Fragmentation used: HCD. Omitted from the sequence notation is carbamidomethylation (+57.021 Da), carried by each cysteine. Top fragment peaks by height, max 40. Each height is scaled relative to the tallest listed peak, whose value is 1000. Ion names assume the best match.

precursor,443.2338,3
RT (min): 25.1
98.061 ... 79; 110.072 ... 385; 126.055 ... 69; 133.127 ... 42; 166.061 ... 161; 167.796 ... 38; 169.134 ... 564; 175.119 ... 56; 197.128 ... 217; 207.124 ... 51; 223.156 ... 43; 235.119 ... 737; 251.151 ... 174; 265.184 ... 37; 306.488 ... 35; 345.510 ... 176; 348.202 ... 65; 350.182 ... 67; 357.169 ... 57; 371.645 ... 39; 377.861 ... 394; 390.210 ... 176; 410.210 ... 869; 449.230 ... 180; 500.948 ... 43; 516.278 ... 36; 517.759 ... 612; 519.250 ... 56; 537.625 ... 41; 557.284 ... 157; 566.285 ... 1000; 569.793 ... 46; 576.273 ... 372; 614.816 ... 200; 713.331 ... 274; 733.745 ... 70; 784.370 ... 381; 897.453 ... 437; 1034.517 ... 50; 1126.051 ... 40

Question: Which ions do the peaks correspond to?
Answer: 175.119 is y1 | 390.210 is y4 | 519.250 is y5 | 576.273 is y6 | 713.331 is y7 | 357.169 is y7(2+) | 784.370 is y8 | 897.453 is y9 | 449.230 is y9(2+) | 1034.517 is y10 | 517.759 is y10(2+) | 345.510 is y10(3+) | 566.285 is y11(2+) | 377.861 is y11(3+) | 614.816 is y12(2+) | 410.210 is y12(3+) | 197.128 is b2 | 557.284 is y11-H2O(2+) | 169.134 is a2 | 207.124 is internal PH-CO | 223.156 is internal HL-CO | 235.119 is internal PH | 251.151 is internal HL | 348.202 is internal PHL | 110.072 is imm(H)

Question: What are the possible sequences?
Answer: VPPHLAHGESGAR [0.99]